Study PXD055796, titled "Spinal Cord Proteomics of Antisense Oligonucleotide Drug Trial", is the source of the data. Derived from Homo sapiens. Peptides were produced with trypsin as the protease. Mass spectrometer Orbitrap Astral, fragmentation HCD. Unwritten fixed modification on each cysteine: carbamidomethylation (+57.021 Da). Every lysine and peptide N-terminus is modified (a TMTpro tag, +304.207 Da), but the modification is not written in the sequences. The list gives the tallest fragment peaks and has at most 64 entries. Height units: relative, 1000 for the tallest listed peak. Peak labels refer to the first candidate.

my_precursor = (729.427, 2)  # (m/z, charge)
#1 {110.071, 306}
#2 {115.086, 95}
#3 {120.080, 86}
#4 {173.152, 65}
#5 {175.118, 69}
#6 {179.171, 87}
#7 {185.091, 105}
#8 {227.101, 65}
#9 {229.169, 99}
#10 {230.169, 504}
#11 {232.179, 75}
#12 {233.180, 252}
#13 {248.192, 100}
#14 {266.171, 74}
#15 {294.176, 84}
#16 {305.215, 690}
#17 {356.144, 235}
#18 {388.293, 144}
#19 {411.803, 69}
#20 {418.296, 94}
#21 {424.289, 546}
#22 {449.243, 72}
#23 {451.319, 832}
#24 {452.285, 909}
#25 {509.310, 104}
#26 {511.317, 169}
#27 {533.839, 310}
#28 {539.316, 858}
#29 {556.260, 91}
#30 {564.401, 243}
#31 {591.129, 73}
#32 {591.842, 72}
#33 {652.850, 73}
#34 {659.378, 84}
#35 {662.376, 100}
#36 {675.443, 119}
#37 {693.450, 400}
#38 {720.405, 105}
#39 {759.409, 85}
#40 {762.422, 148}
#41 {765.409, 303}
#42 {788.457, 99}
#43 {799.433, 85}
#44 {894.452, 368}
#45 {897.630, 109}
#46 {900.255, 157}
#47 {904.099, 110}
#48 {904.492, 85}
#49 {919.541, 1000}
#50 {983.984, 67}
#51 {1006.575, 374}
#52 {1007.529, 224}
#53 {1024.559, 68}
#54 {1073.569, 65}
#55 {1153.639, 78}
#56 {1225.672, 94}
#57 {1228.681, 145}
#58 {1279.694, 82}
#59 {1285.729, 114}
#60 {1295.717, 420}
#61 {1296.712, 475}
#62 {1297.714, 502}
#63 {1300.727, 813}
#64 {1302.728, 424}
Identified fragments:
  451.319 y1
  564.401 y2
  693.450 y3
  919.541 y5
  1006.575 y6
  452.285 b1
  539.316 b2
  765.409 b4
  894.452 b5
  1007.529 b6
  675.443 y3-H2O
  424.289 a1
  511.317 a2
  185.091 internal SP
  227.101 internal PE
  356.144 internal PEE
  120.080 F immonium
  305.215 cleaved tag
Peptide: FSPEELK, 0.95
Elemental formula: C55[13C]14H110N10[15N]4O19; Theoretical neutral mass: 1456.8423 Da; Matched intensity: 50%; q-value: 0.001; Protein's organism: Homo sapiens; Precursor neutral mass: 1456.839 Da; Order not fixed by the main ion series: P3-E4